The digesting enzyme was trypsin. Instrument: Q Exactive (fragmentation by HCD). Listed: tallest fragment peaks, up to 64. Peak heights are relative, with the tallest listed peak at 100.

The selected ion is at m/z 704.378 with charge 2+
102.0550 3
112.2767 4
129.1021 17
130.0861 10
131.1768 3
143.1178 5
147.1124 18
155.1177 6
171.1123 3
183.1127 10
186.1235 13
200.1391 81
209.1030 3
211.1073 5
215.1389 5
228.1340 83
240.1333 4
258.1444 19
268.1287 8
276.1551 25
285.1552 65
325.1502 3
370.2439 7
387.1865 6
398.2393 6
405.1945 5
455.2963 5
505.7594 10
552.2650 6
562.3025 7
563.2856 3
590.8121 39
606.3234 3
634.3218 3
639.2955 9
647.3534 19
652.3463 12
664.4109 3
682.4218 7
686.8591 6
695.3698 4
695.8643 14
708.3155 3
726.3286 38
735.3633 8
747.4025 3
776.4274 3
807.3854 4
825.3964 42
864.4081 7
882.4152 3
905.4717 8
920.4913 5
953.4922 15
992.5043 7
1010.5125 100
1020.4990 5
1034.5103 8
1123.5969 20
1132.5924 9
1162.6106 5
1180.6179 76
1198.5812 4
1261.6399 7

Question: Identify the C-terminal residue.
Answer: K, that is, lysine.

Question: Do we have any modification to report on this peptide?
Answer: None.

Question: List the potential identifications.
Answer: NLGIGKVSSFEEK (99%)

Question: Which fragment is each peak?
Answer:
mz,ion
147.1124,y1
276.1551,y2
405.1945,y3
552.2650,y4
639.2955,y5
726.3286,y6
825.3964,y7
953.4922,y8
1010.5125,y9
505.7594,y9^2
1123.5969,y10
562.3025,y10^2
1180.6179,y11
590.8121,y11^2
647.3534,y12^2
228.1340,b2
285.1552,b3
398.2393,b4
682.4218,b7
1132.5924,b11
1261.6399,b12
129.1021,y1-H2O
130.0861,y1-NH3
258.1444,y2-H2O
387.1865,y3-H2O
708.3155,y6-H2O
807.3854,y7-H2O
992.5043,y9-H2O
1162.6106,y11-H2O
211.1073,b2-NH3
268.1287,b3-NH3
664.4109,b7-H2O
200.1391,a2
370.2439,a4
695.3698,precursor-H2O^2
695.8643,precursor-NH3^2
143.1178,internal LG-CO
171.1123,internal LG
186.1235,internal GK
102.0550,immonium E

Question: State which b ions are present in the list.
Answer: b2, b3, b4, b7, b11 and b12.